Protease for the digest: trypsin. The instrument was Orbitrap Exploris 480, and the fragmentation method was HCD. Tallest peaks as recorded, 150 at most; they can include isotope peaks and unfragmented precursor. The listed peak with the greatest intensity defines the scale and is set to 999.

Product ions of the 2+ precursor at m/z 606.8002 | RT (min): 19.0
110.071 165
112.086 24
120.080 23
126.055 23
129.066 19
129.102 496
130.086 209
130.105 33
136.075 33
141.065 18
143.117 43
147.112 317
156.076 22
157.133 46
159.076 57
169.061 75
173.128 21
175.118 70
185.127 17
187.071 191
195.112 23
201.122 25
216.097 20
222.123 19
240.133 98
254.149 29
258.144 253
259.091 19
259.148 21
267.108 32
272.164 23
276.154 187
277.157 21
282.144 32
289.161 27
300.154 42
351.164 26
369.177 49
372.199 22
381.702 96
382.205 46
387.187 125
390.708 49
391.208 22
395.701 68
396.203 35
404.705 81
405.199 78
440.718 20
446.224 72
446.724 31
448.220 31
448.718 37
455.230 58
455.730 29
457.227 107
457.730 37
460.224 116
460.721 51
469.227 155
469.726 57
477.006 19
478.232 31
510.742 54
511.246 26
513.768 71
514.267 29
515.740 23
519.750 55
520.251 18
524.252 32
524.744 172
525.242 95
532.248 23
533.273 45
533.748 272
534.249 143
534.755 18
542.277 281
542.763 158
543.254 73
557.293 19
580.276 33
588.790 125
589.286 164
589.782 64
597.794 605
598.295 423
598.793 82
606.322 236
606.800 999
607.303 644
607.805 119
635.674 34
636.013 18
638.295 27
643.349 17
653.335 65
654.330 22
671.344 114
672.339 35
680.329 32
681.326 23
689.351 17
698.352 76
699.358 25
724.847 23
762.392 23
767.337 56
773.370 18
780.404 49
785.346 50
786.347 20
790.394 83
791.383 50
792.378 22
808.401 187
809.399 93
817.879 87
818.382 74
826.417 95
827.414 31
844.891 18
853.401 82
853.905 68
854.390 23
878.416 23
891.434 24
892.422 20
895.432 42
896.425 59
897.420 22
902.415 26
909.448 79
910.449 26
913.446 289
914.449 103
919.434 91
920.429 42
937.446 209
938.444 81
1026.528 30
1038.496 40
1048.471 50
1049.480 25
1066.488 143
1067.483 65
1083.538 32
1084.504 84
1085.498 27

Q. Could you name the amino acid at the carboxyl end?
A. Residue: lysine (K).

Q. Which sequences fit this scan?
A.
1. EGLSQRHEEK - near certain, 99%

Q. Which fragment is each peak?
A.
| m/z | ion |
|---|---|
| 606.800 | parent^2+ |
| 607.303 | parent^2+ M+1 |
| 597.794 | parent-H2O^2+ |
| 129.102 | y1-H2O |
| 598.295 | parent-H2O^2+ M+1 |
| 147.112 | y1 |
| 913.446 | y7 |
| 542.277 | y9^2+ |
| 533.748 | b9^2+ |
| 258.144 | y2-H2O |
| 130.086 | y1-NH3 |
| 937.446 | b8 |
| 187.071 | b2 |
| 276.154 | y2 |
| 808.401 | b7 |
| 524.744 | b9-H2O^2+ |
| 110.071 | imm H |
| 469.227 | b8^2+ |
| 534.249 | b9^2+ M+1 |
| 1066.488 | b9 |
| 387.187 | b4 |
| 607.805 | parent^2+ M+2 |
| 460.224 | b8-H2O^2+ |
| 671.344 | b6 |
| 457.227 | y7^2+ |
| 914.449 | y7 M+1 |
| 525.242 | b9-H2O^2+ M+1 |
| 826.417 | y6 |
| 809.399 | b7 M+1 |
| 919.434 | b8-H2O |
| 790.394 | b7-H2O |
| 598.793 | parent-H2O^2+ M+2 |
| 404.705 | b7^2+ |
| 938.444 | b8 M+1 |
| 909.448 | a8 |
| 405.199 | y3 |
| 698.352 | y5 |
| 169.061 | b2-H2O |
| 513.768 | y8^2+ |
| 395.701 | b7-H2O^2+ |
| 1067.483 | b9 M+1 |
| 653.335 | b6-H2O |
| 896.425 | y7-NH3 |
| 469.726 | b8^2+ M+1 |
| 159.076 | a2 |
| 460.721 | b8-H2O^2+ M+1 |
| 1048.471 | b9-H2O |
| 791.383 | b7-NH3 |
| 369.177 | b4-H2O |
| 780.404 | a7 |
| 533.273 | y9-H2O^2+ |
| 300.154 | b3 |
| 895.432 | y7-H2O |
| 1038.496 | a9 |
| 457.730 | y7^2+ M+1 |
| 396.203 | b7-H2O^2+ M+1 |
| 130.105 | y1-H2O M+1 |
| 282.144 | b3-H2O |
| 267.108 | internal HE |
| 448.220 | y7-H2O^2+ |
| 827.414 | y6 M+1 |
| 1026.528 | y8 |
| 514.267 | y8^2+ M+1 |
| 910.449 | a8 M+1 |
| 201.122 | internal LS |
| 699.358 | y5 M+1 |
| 1049.480 | b9-H2O M+1 |
| 112.086 | imm R-NH3 |
| 897.420 | y7-NH3 M+1 |
| 372.199 | internal SQR |
| 259.148 | y2-H2O M+1 |
| 173.128 | internal LS-CO |
| 277.157 | y2 M+1 |
| 216.097 | internal SQ |
| 259.091 | internal EE |
| 534.755 | b9^2+ M+2 |
| 643.349 | a6 |

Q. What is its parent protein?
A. Myosin-9 (MYH9, P35579), residues 1395 to 1404.

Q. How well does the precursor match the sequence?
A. That is an error of -3.0 ppm, since the calculated m/z is 606.8020.

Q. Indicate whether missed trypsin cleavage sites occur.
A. 1 missed, following R6.